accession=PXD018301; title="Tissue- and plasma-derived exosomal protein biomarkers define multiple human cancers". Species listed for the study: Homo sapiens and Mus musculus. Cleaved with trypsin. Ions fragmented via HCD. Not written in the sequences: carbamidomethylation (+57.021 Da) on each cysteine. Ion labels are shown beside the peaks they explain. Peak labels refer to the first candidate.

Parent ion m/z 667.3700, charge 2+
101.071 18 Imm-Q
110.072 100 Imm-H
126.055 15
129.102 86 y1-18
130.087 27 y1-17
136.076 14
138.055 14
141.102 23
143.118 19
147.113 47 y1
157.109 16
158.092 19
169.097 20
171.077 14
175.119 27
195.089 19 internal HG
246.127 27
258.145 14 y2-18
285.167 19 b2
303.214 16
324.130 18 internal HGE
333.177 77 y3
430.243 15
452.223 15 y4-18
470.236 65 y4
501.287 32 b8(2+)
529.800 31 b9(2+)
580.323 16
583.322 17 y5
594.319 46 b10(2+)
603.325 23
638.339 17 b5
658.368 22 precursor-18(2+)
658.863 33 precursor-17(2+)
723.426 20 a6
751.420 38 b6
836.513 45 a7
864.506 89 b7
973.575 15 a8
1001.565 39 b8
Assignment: RQPQQIIHGEK (firm)
Mods: none; Backbone bonds with an ion: 7 of 10; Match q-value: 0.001; From protein: Integrin alpha-3 (Itga3, Q62470); Location: 412-422; Measured neutral mass: 1332.725 Da; Specificity: one end was not made by the enzyme